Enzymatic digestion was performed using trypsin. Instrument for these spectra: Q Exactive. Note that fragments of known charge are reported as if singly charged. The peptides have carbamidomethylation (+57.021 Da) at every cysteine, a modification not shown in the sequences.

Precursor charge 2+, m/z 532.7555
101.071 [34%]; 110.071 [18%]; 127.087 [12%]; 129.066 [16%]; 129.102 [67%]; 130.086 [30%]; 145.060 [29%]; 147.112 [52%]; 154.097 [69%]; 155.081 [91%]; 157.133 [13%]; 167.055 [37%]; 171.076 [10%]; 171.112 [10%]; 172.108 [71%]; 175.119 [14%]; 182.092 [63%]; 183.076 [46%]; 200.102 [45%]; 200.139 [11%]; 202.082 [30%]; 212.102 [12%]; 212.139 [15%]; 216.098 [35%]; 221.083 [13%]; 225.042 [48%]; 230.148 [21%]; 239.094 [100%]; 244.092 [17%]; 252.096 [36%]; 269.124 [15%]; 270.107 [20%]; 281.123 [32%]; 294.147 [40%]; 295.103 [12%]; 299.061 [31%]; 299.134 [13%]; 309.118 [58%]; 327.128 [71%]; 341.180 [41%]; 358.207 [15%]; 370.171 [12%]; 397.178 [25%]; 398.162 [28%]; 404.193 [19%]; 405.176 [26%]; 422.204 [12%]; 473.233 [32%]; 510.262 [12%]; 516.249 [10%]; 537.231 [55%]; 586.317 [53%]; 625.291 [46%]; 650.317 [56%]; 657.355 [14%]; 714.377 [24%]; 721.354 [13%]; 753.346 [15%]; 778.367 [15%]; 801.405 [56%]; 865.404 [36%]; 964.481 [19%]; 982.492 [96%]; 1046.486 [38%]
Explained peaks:
327.128: b4-NH3
172.108: a2
129.102: y1-H2O
182.092: b2-H2O
650.317: y5
801.405: y8-CH4SO
537.231: y4
586.317: y5-CH4SO
147.112: y1
625.291: b7-H2O
183.076: b2-NH3
200.102: b2
294.147: y2
865.404: y8
216.098: int. ASG
101.071: a1
473.233: y4-CH4SO
130.086: y1-NH3
398.162: b5-NH3
405.176: y3-NH3
397.178: b5-H2O
714.377: y7-CH4SO
230.148: y2-CH4SO
270.107: b3-NH3
404.193: y3-H2O
358.207: y3-CH4SO
753.346: b8-H2O
269.124: b3-H2O
778.367: y7
657.355: y6-CH4SO
721.354: y6
510.262: b6-H2O
422.204: y3
ID: QASGALDQM(ox)K - 99%
Mods: oxidation on M9
Calculated mass: 1063.4968 Da
Mass error: -0.3 ppm
Backbone bonds with an ion: 8 of 9
Observed mass: 1063.496 Da
Order not fixed by the main ion series: Q1-A2